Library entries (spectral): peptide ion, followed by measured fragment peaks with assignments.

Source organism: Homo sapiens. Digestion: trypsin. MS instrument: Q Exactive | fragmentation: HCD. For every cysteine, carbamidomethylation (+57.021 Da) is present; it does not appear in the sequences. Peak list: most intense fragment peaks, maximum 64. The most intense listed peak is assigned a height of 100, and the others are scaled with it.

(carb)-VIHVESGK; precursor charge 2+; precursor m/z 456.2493
110.071   100 <immonium H>
115.086   60 <a(1)>
129.102   44 <y(1)-H2O>
130.086   28 <y(1)-NH3>
138.066   3
143.081   39 <b(1)>
147.113   32 <y(1)>
157.097   5
164.118   5
166.061   11
181.097   10
183.149   6
185.092   3
185.164   11
186.123   9 <y(2)-H2O>
201.123   4 <internal-VE-CO>
204.134   19 <y(2)>
209.092   12
209.139   28 <internal-HV-CO>
211.144   6
223.155   4 <internal-IH-CO>
225.842   8
229.118   5 <internal-VE>
234.124   6
237.134   23 <internal-HV>
251.150   17 <internal-IH>
256.166   5 <b(2)>
258.144   7
273.155   3 <y(3)-H2O>
276.155   12
291.166   31 <y(3)>
300.194   6
328.671   61 <y(6)^2>
343.708   6
348.165   16 <internal-HVE-H2O>
350.218   14 <internal-IHV>
365.230   3 <a(3)>
366.177   8 <internal-HVE>
376.197   5
385.213   28 <y(7)^2>
389.238   11
393.224   16 <b(3)>
402.197   14 <y(4)-H2O>
420.208   22 <y(4)>
434.747   35
447.740   14 <prec-NH3^2>
448.235   6
453.207   4 <internal-HVES>
478.264   4
479.262   4 <internal-IHVE>
492.293   7 <b(4)>
502.321   3
506.264   7
510.232   4
519.276   38 <y(5)>
528.239   4
599.374   15
619.349   4
621.336   5 <b(5)>
638.319   3 <y(6)-H2O>
656.335   53 <y(6)>
686.401   11
687.413   4
769.420   18 <y(7)>
Match probability: 90%